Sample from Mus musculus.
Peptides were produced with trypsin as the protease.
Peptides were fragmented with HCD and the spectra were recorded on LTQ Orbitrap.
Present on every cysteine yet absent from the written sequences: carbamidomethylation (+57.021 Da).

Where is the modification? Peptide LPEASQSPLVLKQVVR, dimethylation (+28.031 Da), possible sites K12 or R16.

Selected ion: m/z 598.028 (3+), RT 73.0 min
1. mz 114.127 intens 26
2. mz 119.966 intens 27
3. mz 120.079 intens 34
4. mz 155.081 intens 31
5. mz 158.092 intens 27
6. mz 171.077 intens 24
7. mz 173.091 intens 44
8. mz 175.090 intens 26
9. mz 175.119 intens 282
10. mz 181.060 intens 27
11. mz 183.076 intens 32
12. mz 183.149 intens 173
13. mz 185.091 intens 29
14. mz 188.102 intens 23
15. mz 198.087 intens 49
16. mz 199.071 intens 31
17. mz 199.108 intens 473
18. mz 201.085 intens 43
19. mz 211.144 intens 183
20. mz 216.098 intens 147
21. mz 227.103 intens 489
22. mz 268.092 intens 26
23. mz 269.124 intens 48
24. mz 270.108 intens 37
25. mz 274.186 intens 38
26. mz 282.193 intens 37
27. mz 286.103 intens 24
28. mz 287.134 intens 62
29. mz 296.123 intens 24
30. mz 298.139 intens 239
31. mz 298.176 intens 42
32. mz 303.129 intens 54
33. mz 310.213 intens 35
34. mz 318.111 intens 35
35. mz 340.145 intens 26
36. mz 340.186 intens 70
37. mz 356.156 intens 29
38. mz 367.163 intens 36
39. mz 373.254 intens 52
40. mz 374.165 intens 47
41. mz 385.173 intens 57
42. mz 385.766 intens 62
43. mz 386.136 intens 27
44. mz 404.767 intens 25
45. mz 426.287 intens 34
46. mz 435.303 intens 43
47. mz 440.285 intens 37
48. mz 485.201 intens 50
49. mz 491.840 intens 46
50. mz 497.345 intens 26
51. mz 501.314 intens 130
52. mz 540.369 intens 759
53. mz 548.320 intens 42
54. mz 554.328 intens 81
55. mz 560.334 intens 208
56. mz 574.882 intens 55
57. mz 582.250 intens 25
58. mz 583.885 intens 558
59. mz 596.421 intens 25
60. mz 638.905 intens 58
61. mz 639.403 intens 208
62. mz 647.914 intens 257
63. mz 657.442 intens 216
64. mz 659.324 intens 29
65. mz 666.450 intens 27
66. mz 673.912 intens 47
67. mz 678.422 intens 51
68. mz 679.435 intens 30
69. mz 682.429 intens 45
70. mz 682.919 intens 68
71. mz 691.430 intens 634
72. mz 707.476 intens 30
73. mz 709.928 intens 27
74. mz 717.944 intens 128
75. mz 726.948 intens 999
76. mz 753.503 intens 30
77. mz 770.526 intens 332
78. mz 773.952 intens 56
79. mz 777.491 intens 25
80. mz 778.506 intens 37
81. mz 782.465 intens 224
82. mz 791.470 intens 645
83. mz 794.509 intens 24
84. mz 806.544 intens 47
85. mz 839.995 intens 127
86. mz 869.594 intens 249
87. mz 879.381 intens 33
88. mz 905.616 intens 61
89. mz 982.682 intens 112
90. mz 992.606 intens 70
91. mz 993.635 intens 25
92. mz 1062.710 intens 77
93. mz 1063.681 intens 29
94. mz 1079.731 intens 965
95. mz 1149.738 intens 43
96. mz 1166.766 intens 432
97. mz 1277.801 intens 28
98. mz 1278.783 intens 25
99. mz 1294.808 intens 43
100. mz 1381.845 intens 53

Checked against y1 at 175.119, y3 at 373.254 and y4 at 501.314: K12 fits, no fit for R16. K12 bears the modification, and the peptide is LPEASQSPLVLK[Dimethyl]QVVR.

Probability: 90%
Labelled peaks:
y13^2	726.95
y9	1079.73
y9^2	540.37
y14^2	791.47
y12^2	691.43
y10^2	583.89
int. PE	227.10
int. PE-CO	199.11
y10	1166.77
y6	770.53
y1	175.12
y11^2	647.91
y7	869.59
int. PEA	298.14
y14-H2O^2	782.47
y5	657.44
y11-NH3^2	639.40
y15^3	560.33
b2	211.14
a2	183.15
int. SQ	216.10
y4	501.31
y13-H2O^2	717.94
y15^2	840.00
y8	982.68
y9-NH3	1062.71
b3	340.19
y12-NH3^2	682.92
int. ASQ	287.13
y6^2	385.77
y11-H2O^2	638.91
int. PEAS	385.17
y10-H2O^2	574.88
int. SQS	303.13
y12	1381.85
y3	373.25
int. SQ-H2O	198.09
int. ASQ-H2O	269.12
int. ASQS	374.17
y8^2	491.84
y12-H2O^2	682.43
int. EA-CO	173.09
int. EA	201.09
y10-NH3	1149.74
y7^2	435.30
int. SPL	298.18
y2	274.19
int. PLV	310.21
int. EA-H2O	183.08
int. PLVLK[Dimethyl]Q	707.48
y6-NH3	753.50
int. SP	185.09
y11-NH3	1277.80
y1-NH3	158.09
int. VLK[Dimethyl]Q	497.35
int. SQ-CO	188.10